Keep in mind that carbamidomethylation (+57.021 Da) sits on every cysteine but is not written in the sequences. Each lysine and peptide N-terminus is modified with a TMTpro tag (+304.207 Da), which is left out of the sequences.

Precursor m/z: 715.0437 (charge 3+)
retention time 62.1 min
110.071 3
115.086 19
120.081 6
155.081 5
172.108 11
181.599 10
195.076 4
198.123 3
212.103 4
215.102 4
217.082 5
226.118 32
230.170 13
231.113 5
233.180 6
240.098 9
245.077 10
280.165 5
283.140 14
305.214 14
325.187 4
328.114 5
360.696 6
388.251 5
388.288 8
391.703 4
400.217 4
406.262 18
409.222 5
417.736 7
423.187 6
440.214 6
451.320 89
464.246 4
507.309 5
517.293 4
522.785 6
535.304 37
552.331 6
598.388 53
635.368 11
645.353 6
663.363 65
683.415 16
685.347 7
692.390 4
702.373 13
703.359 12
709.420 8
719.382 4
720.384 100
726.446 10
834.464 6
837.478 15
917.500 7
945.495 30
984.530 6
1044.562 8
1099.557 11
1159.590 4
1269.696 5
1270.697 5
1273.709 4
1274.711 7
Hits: {"TEQGPQVDET[Formyl]QFK": "90%"}
Error: +0.1 ppm
Intensity explained: 75%
Bonds covered: 10 of 12
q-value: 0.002
Protein match: Aldehyde dehydrogenase, mitochondrial (Aldh2, P47738)
Protein positions: 358-370
Protein's organism: Mus musculus
Residues the ladder does not order: P5-Q6, E9-T10
Annotated peaks:
- b4, 720.384
- y1, 451.320
- b3, 663.363
- y2, 598.388
- b2, 535.304
- int. PQ, 226.118
- b6, 945.495
- b1, 406.262
- y4-H2O, 837.478
- cleaved tag, 305.214
- int. QGP, 283.140
- b4-H2O, 702.373
- b4-NH3, 703.359
- a3, 635.368
- y6, 1099.557
- int. DE, 245.077
- y3, 726.446
- y3-NH3, 709.420
- b7, 1044.562
- a6, 917.500
- int. PQVD, 440.214
- y5, 984.530
- b3-H2O, 645.353
- imm F, 120.081
- int. GP, 155.081
- int. DE-CO, 217.082
- a2, 507.309
- int. VD, 215.102
- b2-H2O, 517.293
- int. PQV, 325.187
- b8, 1159.590
- a4, 692.390
- int. PQ-CO, 198.123

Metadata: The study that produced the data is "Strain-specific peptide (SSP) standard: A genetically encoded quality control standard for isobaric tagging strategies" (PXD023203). The sample was sourced from Mus musculus. Sample conditions: material: liver; mixed channels: liver from 8 mouse strains (129S1/SvImJ, A/J, C57BL/6J, CAST/EiJ, NOD/ShiLtJ, NZO/HlLtJ, PWK/PhJ, WSB/EiJ). Digestion enzyme: trypsin. Fragmentation was carried out by HCD, with Orbitrap Eclipse as the instrument.